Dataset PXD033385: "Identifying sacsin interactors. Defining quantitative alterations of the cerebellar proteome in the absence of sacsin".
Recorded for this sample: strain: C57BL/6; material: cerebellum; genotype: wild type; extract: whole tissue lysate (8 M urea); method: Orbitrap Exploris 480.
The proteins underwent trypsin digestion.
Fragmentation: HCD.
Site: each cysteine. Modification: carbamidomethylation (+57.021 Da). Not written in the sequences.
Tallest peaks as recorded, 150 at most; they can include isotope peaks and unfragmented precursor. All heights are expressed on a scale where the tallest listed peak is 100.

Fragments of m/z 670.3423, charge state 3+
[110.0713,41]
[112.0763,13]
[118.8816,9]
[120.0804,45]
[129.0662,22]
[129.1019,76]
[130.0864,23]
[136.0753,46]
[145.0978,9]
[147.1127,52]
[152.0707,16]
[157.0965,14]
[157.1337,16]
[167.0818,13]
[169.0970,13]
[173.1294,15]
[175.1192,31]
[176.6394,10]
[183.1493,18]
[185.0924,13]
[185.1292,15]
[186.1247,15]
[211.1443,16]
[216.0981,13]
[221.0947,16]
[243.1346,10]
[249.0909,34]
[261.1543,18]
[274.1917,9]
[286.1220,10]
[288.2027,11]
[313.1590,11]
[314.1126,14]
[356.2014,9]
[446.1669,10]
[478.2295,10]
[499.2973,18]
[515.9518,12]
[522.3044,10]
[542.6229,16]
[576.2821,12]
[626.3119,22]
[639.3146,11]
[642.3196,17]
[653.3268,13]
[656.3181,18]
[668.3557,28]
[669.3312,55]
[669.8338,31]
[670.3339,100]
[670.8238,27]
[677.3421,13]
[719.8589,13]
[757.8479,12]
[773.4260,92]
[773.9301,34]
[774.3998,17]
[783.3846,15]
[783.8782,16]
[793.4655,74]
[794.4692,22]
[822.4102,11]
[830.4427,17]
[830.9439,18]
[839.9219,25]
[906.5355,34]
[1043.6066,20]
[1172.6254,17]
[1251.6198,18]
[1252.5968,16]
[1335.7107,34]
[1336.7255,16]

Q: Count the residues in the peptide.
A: It contains 17 residues.

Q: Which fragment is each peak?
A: 110.07 Imm-H, 136.08 Imm-Y, 175.12 y1, 183.15 internal-PI-CO, 185.09 b2-CH4SO, 211.14 internal-PI, 216.10 internal-TN, 221.09 a2, 249.09 b2, 288.20 y2, 446.17 b4-H2O, 522.30 y9++, 656.32 b6-H2O, 668.36 y11++, 773.43 y13++, 773.93 y13++ iso1, 793.47 y7, 794.47 y7 iso1, 830.44 y14++, 830.94 y14++ iso1, 906.54 y8, 1043.61 y9, 1172.63 y10, 1335.71 y11, 1336.73 y11 iso1

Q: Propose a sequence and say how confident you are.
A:
#1 M[Oxidation]TTNPIYEHIGYATLLR (firm)

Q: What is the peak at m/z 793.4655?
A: The peak at m/z 793.4655 comes from y7, that is, the last 7 residues (GYATLLR), charge 1+.

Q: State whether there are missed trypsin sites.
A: No, none.

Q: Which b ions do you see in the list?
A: b2.

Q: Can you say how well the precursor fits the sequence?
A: Since the calculated m/z is 670.3435, the error works out to -1.9 ppm.